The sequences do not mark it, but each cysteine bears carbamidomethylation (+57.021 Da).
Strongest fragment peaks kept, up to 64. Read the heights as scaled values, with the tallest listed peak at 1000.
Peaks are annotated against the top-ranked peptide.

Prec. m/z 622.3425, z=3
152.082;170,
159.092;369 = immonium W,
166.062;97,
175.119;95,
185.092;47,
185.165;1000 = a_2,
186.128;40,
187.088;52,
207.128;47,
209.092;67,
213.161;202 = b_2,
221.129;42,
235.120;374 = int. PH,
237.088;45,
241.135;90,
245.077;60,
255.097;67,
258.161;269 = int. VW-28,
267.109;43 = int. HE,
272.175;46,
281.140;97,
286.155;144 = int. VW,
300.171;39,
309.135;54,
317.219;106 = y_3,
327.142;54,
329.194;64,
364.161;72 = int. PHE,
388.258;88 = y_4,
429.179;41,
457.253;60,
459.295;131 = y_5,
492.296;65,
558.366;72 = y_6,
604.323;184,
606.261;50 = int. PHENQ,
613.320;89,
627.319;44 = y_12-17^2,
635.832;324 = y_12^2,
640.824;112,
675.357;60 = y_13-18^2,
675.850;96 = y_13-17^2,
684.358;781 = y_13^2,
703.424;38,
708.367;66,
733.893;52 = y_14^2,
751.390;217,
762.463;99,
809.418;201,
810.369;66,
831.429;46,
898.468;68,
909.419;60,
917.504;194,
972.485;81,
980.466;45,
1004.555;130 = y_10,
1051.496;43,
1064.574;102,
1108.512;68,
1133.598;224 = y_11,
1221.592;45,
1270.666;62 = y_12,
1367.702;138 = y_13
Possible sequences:
1) LVWVPHENQGFVAAGIK [near certain]
PTMs: none; Molecular formula: C88H133N23O22; Mass error: +3.3 ppm; Share of listed intensity explained: 60%; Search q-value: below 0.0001; Precursor neutral mass: 1864.006 Da
Probably mixed in: EDTFFFQGPR (2+), giving y_1 175.119, b_2 245.077, y_2 272.175, y_3 329.194, y_4 457.253, y_5 604.323, y_6 751.390

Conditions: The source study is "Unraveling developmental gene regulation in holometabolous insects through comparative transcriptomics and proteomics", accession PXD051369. The specimen is from Bombyx mori. Sample details: material: whole animal; time: pupa, day 3 post-pupation; stage: pupa. enzyme=trypsin. Fragmentation was carried out by HCD, with Orbitrap Exploris 480 as the instrument.